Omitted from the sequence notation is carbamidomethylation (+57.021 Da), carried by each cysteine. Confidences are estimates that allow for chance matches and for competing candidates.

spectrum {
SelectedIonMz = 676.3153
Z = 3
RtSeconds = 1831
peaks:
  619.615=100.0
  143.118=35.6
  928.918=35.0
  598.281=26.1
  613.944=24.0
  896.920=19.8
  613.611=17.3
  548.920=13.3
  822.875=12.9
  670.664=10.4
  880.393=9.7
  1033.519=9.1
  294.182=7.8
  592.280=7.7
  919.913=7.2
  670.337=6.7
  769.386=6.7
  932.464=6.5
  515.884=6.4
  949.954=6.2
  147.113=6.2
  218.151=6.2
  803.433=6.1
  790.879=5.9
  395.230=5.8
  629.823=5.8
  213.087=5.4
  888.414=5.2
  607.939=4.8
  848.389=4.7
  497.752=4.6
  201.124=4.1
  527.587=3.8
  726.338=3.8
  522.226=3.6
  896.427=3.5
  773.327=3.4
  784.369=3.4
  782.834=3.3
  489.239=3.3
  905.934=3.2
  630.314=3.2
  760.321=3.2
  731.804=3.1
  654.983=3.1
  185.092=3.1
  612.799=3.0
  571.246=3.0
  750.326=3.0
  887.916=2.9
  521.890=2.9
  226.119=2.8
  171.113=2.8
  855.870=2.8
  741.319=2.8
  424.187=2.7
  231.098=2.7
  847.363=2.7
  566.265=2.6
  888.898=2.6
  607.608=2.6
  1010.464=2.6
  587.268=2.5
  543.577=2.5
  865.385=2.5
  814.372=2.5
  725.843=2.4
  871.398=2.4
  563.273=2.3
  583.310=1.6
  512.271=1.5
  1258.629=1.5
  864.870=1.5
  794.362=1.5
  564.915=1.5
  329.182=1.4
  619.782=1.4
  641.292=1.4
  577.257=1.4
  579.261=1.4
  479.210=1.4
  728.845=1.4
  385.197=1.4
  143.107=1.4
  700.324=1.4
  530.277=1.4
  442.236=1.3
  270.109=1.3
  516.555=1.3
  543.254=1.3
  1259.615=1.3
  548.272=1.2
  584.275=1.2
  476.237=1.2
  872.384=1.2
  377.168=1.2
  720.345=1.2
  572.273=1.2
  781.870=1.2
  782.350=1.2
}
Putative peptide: GIPDGHRHM(ox)NGYGSHTFK
Est. probability: 0.99
Modifications: oxidation on M9
Formula: C87H127N29O26S
Theoretical neutral mass: 2025.9228 Da
Share of listed intensity explained: 48%
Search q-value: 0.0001
Measured neutral mass: 2025.924 Da
Order not shown by the fragments: G1-I2, R7-H8, G11-H15
Annotation: 147.113: y1, 294.182: y2, 395.230: y3, 896.427: y8, 1010.464: y9, 579.261: y10++, 725.843: y12++, 794.362: y13++, 822.875: y14++, 880.393: y15++, 587.268: y15+++, 928.918: y16++, 619.615: y16+++, 171.113: b2, 566.265: b10++, 790.879: y14-CH4SO++, 814.372: y14-NH3++, 848.389: y15-CH4SO++, 896.920: y16-CH4SO++, 919.913: y16-H2O++, 143.118: a2, 654.983: prec-CH4SO+++, 270.109: internal PDG, 563.273: internal PDGHR, 726.338: y12++ isotope

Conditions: Sample origin: Mus musculus. The study asks how the mRNA-binding protein CLUH organises mitochondrial metabolism in liver cells in response to nutrients. Label-free proteomics compared primary hepatocytes from liver-specific Cluh knockout mice and wild-type littermates, under basal glucose-rich medium and after 2 h of HBSS starvation. Cleavage enzyme: trypsin. For these measurements the instrument was Q Exactive and fragmentation was done by HCD.